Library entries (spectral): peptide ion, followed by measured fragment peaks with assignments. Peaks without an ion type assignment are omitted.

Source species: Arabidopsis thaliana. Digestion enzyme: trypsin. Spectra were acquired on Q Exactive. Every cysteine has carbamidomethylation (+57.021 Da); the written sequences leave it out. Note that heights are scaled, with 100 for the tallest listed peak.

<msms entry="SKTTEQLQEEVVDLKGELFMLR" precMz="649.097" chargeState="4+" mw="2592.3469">
<Mz>216.133 241.081 242.149 258.107 259.092 338.169 497.275 547.272 553.821 566.311 611.336 658.305 660.869 675.328 679.393 710.406 774.922 788.408 830.428 839.443 865.455 894.956 993.554 1106.637 1221.663</Mz>
<intensity>26 14 14 14 18 18 23 16 19 17 28 15 40 42 15 30 25 24 13 51 100 19 34 18 27</intensity>
<assignment>"b2" "int(EE-H2O)" "int(QL)" "int(EQ)" "int(EE)" "b6²⁺" "y8²⁺" "b5" "y9²⁺" "y4" "y10²⁺" "b6-NH3" "y11²⁺" "b6" "y5" "y12²⁺" "y13²⁺" "b7" "y14-H2O²⁺" "y14²⁺" "y7" "y15-NH3²⁺" "y8" "y9" "y10"</assignment>
</msms>
ID confidence: firm

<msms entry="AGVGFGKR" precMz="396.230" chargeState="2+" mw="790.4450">
<Mz>72.081 84.081 101.071 120.080 129.065 129.102 157.097 175.118 228.134 282.665 285.155 332.200 360.235 360.710 507.300 564.324 663.387</Mz>
<intensity>100 9 4 8 10 24 6 13 4 18 3 8 13 13 9 51 5</intensity>
<assignment>"imm V" "imm K-NH3" "a2" "imm F" "b2" "int(GV-CO)" "int(GV)" "y1" "b3" "y5²⁺" "b4" "y6²⁺" "y3" "y7²⁺" "y4" "y5" "y6"</assignment>
</msms>
ID confidence: firm